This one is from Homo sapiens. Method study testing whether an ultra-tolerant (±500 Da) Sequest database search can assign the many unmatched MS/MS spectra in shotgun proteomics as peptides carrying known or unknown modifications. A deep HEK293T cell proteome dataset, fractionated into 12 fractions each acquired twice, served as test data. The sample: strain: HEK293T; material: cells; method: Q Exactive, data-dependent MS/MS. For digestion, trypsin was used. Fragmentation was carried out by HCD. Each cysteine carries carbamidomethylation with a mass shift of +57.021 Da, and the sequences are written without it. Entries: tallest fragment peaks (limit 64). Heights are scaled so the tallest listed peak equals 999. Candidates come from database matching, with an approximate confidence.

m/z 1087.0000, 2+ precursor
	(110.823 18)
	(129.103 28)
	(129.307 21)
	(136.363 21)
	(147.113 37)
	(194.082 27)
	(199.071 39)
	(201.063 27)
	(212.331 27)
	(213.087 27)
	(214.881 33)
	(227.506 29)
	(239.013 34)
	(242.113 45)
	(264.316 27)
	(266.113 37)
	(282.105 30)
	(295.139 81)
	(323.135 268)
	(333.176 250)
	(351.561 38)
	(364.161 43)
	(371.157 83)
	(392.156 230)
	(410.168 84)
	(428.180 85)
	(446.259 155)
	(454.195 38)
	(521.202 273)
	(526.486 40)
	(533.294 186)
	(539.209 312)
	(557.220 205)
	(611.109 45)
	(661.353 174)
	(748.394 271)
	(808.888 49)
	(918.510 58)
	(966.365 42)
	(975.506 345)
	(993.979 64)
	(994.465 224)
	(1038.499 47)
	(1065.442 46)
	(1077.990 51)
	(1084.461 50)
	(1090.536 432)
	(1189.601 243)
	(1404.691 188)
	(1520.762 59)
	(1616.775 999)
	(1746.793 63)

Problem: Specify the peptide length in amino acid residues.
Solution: It has 23 residues.

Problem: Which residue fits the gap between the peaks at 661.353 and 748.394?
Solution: The step is 87.041; serine (S) has residue mass 87.032 and matches it.

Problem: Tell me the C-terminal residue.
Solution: Lysine [K].

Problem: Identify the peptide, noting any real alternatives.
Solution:
1. EGPGSEPDSQVDGGLSGASLGEK | near certain, 99%

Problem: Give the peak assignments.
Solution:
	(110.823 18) [unassigned]
	(129.103 28) [y1-H2O+]
	(129.307 21) [unassigned]
	(136.363 21) [unassigned]
	(147.113 37) [y1+]
	(194.082 27) [unassigned]
	(199.071 39) [unassigned]
	(201.063 27) [unassigned]
	(212.331 27) [unassigned]
	(213.087 27) [PD internal]
	(214.881 33) [unassigned]
	(227.506 29) [unassigned]
	(239.013 34) [unassigned]
	(242.113 45) [PGS internal]
	(264.316 27) [unassigned]
	(266.113 37) [b3-H2O+]
	(282.105 30) [unassigned]
	(295.139 81) [unassigned]
	(323.135 268) [b4-H2O+]
	(333.176 250) [y3+]
	(351.561 38) [unassigned]
	(364.161 43) [unassigned]
	(371.157 83) [PGSE internal]
	(392.156 230) [unassigned]
	(410.168 84) [b5-H2O+]
	(428.180 85) [b5+]
	(446.259 155) [y4+]
	(454.195 38) [unassigned]
	(521.202 273) [unassigned]
	(526.486 40) [unassigned]
	(533.294 186) [y5+]
	(539.209 312) [b6-H2O+]
	(557.220 205) [b6+]
	(611.109 45) [unassigned]
	(661.353 174) [y7+]
	(748.394 271) [y8+]
	(808.888 49) [y17++]
	(918.510 58) [unassigned]
	(966.365 42) [b10-H2O+]
	(975.506 345) [y11+]
	(993.979 64) [y21++]
	(994.465 224) [unassigned]
	(1038.499 47) [unassigned]
	(1065.442 46) [b11-H2O+]
	(1077.990 51) [parent-H2O++]
	(1084.461 50) [unassigned]
	(1090.536 432) [y12+]
	(1189.601 243) [y13+]
	(1404.691 188) [y15+]
	(1520.762 59) [unassigned]
	(1616.775 999) [y17+]
	(1746.793 63) [unassigned]

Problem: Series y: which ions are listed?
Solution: y1, y3, y4, y5, y7, y8, y11, y12, y13, y15, y17 and y21.

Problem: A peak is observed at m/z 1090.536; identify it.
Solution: Peak at m/z 1090.536, assigned y12+: the last 12 residues (DGGLSGASLGEK), charge 1+.

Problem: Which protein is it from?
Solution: Protein PRRC2B (PRRC2B, Q5JSZ5), residues 1391 to 1413.